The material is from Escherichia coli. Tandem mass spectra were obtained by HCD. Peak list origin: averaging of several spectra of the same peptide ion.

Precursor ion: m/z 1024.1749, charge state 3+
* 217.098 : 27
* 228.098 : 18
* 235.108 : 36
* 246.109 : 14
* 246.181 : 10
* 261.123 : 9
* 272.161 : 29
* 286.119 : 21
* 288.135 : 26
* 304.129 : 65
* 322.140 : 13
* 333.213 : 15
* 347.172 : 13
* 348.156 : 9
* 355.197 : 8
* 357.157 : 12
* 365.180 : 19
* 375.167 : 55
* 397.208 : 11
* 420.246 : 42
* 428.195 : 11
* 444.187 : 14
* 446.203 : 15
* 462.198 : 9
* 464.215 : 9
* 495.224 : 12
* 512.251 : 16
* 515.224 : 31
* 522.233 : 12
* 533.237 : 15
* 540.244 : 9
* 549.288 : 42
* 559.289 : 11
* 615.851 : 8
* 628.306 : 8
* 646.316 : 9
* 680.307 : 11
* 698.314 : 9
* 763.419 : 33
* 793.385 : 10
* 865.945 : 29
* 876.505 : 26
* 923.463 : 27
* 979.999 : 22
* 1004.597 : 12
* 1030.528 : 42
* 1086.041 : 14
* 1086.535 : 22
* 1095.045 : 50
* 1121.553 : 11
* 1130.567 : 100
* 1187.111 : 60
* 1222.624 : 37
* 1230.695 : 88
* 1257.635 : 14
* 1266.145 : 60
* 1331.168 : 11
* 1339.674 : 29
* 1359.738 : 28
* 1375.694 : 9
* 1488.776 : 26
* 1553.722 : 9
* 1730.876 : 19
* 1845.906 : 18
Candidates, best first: {"FSSAFSALAETLDNQEEPEKLTIESSVK": "near certain"}
Chemical formula: C134H212N32O50 | Theoretical neutral mass: 3069.5030 Da | Cleavages seen: 22 of 27 | Residues the ladder does not order: F1-S2, N14-Q15, P18-E19, T22-I23, V27-K28
Peak labels: 1130.57 is y20^2; 1230.70 is y11; 304.13 is b3-18; 1266.15 is y23^2; 1187.11 is y21^2; 375.17 is b4-18; 1095.05 is y19^2; 1030.53 is y18^2; 420.25 is y4; 549.29 is y5; 1222.62 is y22^2; 235.11 is b2; 763.42 is y7; 865.95 is y15^2; 272.16 is int SAL; 1339.67 is y24^2; 1359.74 is y12; 217.10 is b2-18; 923.46 is y16^2; 1488.78 is y13; 876.51 is y8; 1086.54 is y19-17^2; 980.00 is y17^2; 1730.88 is y15; 1845.91 is y16; 228.10 is int SSA-18; 512.25 is a5; 333.21 is y3; 1257.64 is y23-17^2; 1086.04 is y19-18^2; 246.11 is int SSA; 322.14 is b3; 1004.60 is y9; 522.23 is b5-18; 1121.55 is y20-18^2; 680.31 is b7-18; 1331.17 is y24-17^2; 246.18 is y2; 793.39 is b8-18; 698.31 is b7; 540.24 is b5; 615.85 is y11^2; 355.20 is int PEK